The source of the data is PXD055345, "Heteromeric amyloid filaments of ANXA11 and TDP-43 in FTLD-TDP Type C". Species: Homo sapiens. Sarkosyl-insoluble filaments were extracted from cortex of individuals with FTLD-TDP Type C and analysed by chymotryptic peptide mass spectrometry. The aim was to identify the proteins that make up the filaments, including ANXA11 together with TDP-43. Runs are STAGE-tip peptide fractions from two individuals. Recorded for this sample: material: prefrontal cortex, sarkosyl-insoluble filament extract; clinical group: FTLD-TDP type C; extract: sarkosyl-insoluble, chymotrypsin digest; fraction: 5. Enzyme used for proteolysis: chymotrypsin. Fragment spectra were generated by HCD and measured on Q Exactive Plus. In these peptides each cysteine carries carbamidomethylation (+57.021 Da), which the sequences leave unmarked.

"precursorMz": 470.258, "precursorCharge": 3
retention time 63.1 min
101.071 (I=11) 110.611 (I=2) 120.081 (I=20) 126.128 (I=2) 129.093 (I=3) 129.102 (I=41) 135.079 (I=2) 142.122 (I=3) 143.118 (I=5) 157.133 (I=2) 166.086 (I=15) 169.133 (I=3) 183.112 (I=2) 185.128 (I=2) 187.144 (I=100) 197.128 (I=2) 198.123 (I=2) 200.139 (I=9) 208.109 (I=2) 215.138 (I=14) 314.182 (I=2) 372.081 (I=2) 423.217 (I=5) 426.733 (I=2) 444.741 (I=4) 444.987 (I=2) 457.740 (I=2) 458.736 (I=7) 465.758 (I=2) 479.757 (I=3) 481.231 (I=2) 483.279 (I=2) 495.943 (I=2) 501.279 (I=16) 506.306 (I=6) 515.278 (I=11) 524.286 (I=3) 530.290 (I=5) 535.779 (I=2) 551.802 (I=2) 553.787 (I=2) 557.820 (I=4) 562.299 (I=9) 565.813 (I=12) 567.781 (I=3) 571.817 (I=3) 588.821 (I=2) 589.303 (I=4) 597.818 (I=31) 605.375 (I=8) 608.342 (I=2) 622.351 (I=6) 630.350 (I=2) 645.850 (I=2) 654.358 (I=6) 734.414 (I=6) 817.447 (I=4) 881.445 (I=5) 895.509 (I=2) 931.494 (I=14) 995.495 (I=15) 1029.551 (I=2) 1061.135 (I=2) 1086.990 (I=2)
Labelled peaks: 166.086 -> y1; 506.306 -> y4; 605.375 -> y5; 734.414 -> y6; 881.445 -> y7; 995.495 -> y8; 562.299 -> y9^2+; 597.818 -> y10^2+; 654.358 -> y11^2+; 215.138 -> b2; 530.290 -> b9^2+; 622.351 -> b11^2+; 931.494 -> y8-64; 553.787 -> y9-17^2+; 589.303 -> y10-17^2+; 645.850 -> y11-17^2+; 197.128 -> b2-18; 187.144 -> a2; 157.133 -> LA-28 internal; 185.128 -> LA internal; 200.139 -> AK internal; 314.182 -> AKN internal; 120.081 -> immonium F
Call: TLAKNM[Oxidation]EVRAIF
Conf.: 0.99
PTMs: oxidation on M6 | Calculated monoisotopic mass: 1407.7544 Da | Backbone bonds with an ion: 10 of 11 | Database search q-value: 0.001 | Protein's organism: Homo sapiens